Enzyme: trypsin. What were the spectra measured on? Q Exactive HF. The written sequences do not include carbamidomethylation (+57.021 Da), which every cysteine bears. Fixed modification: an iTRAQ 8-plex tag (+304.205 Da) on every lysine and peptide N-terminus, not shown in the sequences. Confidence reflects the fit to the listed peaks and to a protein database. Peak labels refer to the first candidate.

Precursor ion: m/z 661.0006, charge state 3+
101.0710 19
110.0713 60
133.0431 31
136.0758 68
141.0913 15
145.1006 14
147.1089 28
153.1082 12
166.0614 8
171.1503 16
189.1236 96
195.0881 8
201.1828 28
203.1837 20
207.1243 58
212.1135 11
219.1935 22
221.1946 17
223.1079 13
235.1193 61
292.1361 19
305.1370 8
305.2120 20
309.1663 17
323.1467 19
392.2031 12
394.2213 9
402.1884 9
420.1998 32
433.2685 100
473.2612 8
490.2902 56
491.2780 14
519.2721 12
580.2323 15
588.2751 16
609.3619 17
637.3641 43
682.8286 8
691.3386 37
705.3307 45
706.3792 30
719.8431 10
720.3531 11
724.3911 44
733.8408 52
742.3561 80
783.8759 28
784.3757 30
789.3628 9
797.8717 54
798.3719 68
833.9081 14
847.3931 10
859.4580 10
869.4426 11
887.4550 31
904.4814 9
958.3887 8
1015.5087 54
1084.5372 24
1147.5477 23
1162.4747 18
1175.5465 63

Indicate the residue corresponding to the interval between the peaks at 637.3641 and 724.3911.
Delta = 87.0270; match: serine (S) (residue mass 87.0320).

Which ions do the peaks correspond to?
101.0710: Imm-Q, 110.0713: Imm-H, 133.0431: Imm-C(cam), 136.0758: Imm-Y, 189.1236: y2, 195.0881: internal-HG, 207.1243: internal-PH-CO, 235.1193: internal-PH, 305.2120: whole tag, 323.1467: internal-HGQ, 420.1998: internal-PHGQ, 433.2685: b1, 473.2612: b2-NH3, 490.2902: b2, 609.3619: a3, 637.3641: b3, 705.3307: b9++, 706.3792: b4-H2O, 724.3911: b4, 733.8408: b10++, 789.3628: b11-NH3++, 797.8717: b11++, 798.3719: b11++ isotope, 847.3931: b12++, 859.4580: a5, 869.4426: b5-H2O, 887.4550: b5, 1015.5087: b6, 1147.5477: a7, 1175.5465: b7

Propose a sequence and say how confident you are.
  QGFSYQCPHGQVVVA (confidence 99%)

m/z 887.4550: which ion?
m/z 887.4550 is labelled b5, which refers to the first 5 residues (QGFSY), charge 1+.

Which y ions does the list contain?
y2.